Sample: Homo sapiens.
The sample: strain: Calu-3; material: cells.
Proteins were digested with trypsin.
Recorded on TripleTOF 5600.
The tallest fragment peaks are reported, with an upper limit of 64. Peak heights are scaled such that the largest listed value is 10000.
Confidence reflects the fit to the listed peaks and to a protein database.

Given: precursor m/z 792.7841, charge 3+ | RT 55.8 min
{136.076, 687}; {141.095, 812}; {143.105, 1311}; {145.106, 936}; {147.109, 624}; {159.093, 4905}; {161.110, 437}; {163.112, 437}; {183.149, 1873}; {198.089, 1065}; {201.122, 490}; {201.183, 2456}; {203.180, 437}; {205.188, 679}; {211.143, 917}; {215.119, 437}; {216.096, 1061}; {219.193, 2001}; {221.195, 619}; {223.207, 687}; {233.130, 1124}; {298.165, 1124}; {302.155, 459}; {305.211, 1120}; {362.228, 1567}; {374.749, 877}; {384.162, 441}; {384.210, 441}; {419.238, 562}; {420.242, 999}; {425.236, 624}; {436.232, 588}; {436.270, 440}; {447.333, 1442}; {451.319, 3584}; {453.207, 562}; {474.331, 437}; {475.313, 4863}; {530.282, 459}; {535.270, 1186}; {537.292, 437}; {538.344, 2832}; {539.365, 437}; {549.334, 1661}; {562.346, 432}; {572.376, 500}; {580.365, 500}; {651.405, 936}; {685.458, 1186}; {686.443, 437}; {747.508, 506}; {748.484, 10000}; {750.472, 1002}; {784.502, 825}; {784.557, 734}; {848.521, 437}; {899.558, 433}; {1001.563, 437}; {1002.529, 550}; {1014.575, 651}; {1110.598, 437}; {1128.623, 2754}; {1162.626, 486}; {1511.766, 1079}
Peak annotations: 451.319 (y1), 538.344 (y2), 748.484 (y4), 374.749 (y4++), 362.228 (b1), 475.313 (b2), 572.376 (b3), 685.458 (b4), 899.558 (b6), 1014.575 (b7), 1128.623 (b9), 1110.598 (b9-H2O), 1511.766 (b12-H2O), 183.149 (internal LP-CO), 198.089 (internal NT-H2O), 201.122 (internal TV), 211.143 (internal LP), 216.096 (internal NT), 159.093 (imm W), 305.211 (cleaved tag)
Interpretation: [+304.2054]-GLPLVDDGGWNTVPISK[+304.2054] (0.99)
Modifications: an iTRAQ 8-plex tag on the N-terminus and an iTRAQ 8-plex tag on K17 | Elemental formula: C94[13C]14H174N26[15N]2O31 | Monoisotopic mass: 2375.3310 Da | Precursor error: -0.2 ppm | Bond coverage: 10 of 16 | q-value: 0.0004 | Organism: Homo sapiens | Order not shown by the fragments: V5-D6, W10-V13, P14-I15